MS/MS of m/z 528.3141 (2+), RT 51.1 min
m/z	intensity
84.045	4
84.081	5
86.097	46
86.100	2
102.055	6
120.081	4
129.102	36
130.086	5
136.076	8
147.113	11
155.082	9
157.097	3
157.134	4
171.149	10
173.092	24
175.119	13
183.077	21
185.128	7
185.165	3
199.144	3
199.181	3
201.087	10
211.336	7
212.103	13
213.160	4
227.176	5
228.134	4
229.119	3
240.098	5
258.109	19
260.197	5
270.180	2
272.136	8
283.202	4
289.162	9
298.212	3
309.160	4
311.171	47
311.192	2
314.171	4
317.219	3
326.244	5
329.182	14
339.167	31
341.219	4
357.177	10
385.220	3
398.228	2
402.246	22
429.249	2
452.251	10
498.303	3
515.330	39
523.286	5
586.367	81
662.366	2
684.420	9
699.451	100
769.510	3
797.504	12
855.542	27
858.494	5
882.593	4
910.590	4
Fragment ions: 175.119 [y1], 289.162 [y2], 402.246 [y3], 515.330 [y4], 586.367 [y5], 699.451 [y6], 855.542 [y8], 201.087 [b2], 258.109 [b3], 357.177 [b4], 272.136 [y2-NH3], 385.220 [y3-NH3], 498.303 [y4-NH3], 183.077 [b2-H2O], 240.098 [b3-H2O], 339.167 [b4-H2O], 452.251 [b5-H2O], 523.286 [b6-H2O], 102.055 [a1], 173.092 [a2], 329.182 [a4], 129.102 [int GV-CO], 157.097 [int GV], 157.134 [int LA-CO], 185.128 [int LA], 185.165 [int VL-CO], 199.181 [int LL-CO], 213.160 [int VL], 227.176 [int LL], 228.134 [int LN], 270.180 [int GVL], 298.212 [int LAL], 341.219 [int LLN], 84.045 [imm(E-H2O)], 86.097 [imm(L/I)]
Hits:
#1 EAGVLALLNR (99%)
Molecular formula: C46H82N14O14
Theoretical neutral mass: 1054.6135 Da
Bonds covered: 8 of 9
Order not shown by the fragments: E1-A2

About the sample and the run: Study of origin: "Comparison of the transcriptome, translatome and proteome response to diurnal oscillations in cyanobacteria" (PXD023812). The sample analysed here came from Synechocystis sp. PCC 6803 substr. GT-I. Sample conditions: strain: PCC 6803 substrain GT-I; material: cells; medium: BG-11; setting: turbidostat photobioreactor, artificial day-night light regime, 7% CO2. Protein digestion was performed with trypsin. Instrument: Q Exactive HF (fragmentation by HCD).